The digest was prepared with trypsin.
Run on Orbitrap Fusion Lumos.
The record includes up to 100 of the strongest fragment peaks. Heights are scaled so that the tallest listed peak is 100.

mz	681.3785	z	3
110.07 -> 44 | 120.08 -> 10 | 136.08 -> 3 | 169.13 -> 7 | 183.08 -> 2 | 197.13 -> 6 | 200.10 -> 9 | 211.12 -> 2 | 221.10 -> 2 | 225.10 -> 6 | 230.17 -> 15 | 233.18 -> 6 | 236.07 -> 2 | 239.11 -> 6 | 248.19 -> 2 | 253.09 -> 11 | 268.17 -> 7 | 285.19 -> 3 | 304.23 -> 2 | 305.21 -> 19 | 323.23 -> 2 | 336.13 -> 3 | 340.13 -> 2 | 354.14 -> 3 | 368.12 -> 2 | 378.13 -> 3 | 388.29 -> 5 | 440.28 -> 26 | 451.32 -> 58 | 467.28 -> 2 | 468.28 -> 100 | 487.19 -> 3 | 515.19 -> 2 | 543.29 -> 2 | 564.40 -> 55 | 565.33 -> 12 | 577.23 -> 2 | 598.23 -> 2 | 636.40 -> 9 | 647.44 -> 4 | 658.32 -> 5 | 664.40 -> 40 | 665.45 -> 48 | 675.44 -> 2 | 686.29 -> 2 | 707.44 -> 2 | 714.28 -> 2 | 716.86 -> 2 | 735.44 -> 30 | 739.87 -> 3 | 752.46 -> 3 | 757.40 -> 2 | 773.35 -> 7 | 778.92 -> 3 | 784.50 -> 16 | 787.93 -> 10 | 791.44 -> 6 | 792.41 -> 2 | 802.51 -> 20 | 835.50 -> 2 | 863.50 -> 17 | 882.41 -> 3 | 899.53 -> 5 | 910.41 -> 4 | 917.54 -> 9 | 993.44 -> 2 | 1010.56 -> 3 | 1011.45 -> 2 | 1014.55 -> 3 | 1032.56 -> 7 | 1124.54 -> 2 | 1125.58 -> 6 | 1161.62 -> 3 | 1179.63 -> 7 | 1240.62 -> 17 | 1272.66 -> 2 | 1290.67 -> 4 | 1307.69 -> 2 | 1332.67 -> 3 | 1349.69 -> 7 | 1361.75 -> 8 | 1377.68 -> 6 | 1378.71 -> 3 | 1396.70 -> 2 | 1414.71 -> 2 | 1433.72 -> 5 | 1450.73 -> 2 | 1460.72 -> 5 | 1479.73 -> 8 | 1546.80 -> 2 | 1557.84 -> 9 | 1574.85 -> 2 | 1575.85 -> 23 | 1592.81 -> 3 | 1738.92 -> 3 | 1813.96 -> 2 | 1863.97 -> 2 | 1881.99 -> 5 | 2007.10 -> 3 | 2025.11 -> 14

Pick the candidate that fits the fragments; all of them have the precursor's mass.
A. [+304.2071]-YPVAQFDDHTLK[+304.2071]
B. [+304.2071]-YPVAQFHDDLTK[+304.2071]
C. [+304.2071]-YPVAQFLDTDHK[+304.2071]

Option: A; peptide: [+304.2071]-YPVAQFDDHTLK[+304.2071].

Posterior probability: 99%
Assigned peaks: b1 = 468.28, y1 = 451.32, y2 = 564.40, y3 = 665.45, Imm-H = 110.07, b3 = 664.40, b4 = 735.44, a1 = 440.28, y4 = 802.51, tag ion = 305.21, b8 = 1240.62, b5 = 863.50, y4-H2O = 784.50, b2 = 565.33, internal-DH = 253.09, y11^2 = 787.93, Imm-F = 120.08, internal-AQ = 200.10, a3 = 636.40, y5 = 917.54, y6 = 1032.56, y7 = 1179.63, a9 = 1349.69, internal-PV-CO = 169.13, internal-PVA = 268.17, internal-HT = 239.11, b7 = 1125.58, internal-DH-CO = 225.10, internal-PV = 197.13, b9 = 1377.68, internal-PVAQFD = 658.32, b10-H2O = 1460.72, y5-H2O = 899.53, y8-NH3 = 1290.67, y3-H2O = 647.44, internal-DHT-H2O = 336.13, y11-H2O^2 = 778.92, b6 = 1010.56, b10^2 = 739.87, y6-H2O = 1014.55, internal-DHT = 354.14, y7-H2O = 1161.62, Imm-Y = 136.08, internal-FDD = 378.13, a5 = 835.50, internal-DDH = 368.12, internal-PVAQF = 543.29, a4 = 707.44, y8 = 1307.69, y11 = 1574.85, internal-HT-CO = 211.12, internal-HT-H2O = 221.10, internal-FDDH = 515.19